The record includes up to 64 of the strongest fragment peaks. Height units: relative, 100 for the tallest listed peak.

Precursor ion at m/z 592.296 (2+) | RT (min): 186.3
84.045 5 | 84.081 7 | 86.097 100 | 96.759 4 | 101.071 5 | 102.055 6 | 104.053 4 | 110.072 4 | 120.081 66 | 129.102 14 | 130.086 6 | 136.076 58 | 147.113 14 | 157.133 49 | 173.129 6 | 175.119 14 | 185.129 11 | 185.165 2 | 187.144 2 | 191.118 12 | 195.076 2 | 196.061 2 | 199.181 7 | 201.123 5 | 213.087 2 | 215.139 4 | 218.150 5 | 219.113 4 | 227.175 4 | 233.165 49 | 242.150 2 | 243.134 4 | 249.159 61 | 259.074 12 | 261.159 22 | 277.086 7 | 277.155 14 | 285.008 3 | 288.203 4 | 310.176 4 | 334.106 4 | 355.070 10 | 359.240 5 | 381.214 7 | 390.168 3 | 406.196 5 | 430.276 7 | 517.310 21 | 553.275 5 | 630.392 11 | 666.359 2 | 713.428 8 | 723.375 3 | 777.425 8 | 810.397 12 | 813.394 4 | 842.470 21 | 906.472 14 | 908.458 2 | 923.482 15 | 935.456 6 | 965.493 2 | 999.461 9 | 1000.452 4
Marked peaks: 84.05 immonium E-H2O; 84.08 immonium K-NH3; 86.10 immonium L/I; 102.06 immonium E; 104.05 immonium M; 129.10 y1-H2O; 130.09 y1-NH3; 136.08 immonium Y; 147.11 y1; 157.13 a2; 185.13 b2; 242.15 b3; 310.18 y2; 334.11 GEM[+15.9949] internal; 390.17 EM[+15.9949]I internal; 553.28 y4; 666.36 y5; 813.39 y6; 935.46 y8-CH4SO; 999.46 y8
Peptide candidates:
1. ALGEM[+15.9949]IGWYK - very strong
Molecular formula: C55H82N12O15S
Calculated mass: 1182.5743 Da
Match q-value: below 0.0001
From protein: Prostaglandin reductase 1 (TRIADDRAFT_28673, B3S436)
Residues: 285-294
Probably co-isolated: YIEM[+15.9949]ISAAIR (2+), giving 175.12 y1; 277.16 b2; 288.20 y2; 359.24 y3; 406.20 b3; 430.28 y4; 517.31 y5; 630.39 y6; 777.43 y7; 906.47 y8

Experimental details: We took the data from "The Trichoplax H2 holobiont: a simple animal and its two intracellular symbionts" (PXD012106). Source organism: Trichoplax sp. H2. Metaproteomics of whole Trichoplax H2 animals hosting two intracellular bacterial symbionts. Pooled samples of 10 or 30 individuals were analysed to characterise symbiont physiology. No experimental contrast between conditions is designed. Recorded for this sample: material: whole animals. The enzyme used for digestion was trypsin. Instrument: Q Exactive, HCD.